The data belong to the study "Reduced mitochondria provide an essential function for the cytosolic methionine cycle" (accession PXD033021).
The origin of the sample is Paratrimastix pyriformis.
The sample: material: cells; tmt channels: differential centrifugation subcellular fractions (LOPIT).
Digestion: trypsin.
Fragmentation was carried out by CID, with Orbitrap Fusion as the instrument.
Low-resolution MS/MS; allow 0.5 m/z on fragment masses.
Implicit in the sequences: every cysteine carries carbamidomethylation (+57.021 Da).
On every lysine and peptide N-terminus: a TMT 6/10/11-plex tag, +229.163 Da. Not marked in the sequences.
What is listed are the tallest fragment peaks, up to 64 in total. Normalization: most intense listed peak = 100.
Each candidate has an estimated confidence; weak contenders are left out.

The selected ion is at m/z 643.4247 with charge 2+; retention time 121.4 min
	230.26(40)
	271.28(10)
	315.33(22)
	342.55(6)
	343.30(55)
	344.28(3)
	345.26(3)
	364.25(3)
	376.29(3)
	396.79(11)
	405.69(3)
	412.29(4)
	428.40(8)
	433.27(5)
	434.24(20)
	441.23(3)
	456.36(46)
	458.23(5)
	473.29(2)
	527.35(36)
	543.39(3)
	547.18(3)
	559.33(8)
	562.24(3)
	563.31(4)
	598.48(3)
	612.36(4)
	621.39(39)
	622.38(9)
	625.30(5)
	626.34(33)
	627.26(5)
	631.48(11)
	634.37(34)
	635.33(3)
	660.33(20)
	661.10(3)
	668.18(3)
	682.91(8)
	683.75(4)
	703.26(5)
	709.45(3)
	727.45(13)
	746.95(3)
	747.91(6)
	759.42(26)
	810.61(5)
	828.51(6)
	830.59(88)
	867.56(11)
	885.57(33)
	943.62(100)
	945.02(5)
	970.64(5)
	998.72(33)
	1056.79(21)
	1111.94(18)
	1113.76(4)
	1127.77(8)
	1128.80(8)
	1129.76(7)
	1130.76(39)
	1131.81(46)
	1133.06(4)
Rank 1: LIAVTTGILR, confident, 99%
Modified residues: only the fixed ones; Backbone bonds with an ion: 9 of 9; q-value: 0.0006; Source protein: ATP-dependent RNA helicase TDRD9 (PAPYR_10848, A0ABQ8U524); Taxon: Paratrimastix pyriformis; Measured neutral mass: 1284.835 Da; Order not fixed by the main ion series: none
Explained peaks:
943.62 → y9
830.59 → y8
343.30 → b1
456.36 → b2
527.35 → b3
634.37 → prec-H2O(2+)
885.57 → b7
998.72 → b8
626.34 → b4
759.42 → y7
315.33 → a1
660.33 → y6
1111.94 → b9
727.45 → b5
867.56 → b7-H2O
271.28 → y2-NH3 or y5-H2O(2+)
428.40 → a2
559.33 → y5
828.51 → b6
458.23 → y4
627.26 → b4 iso1
970.64 → a8
810.61 → b6-H2O
709.45 → b5-H2O
598.48 → a4
441.23 → y4-NH3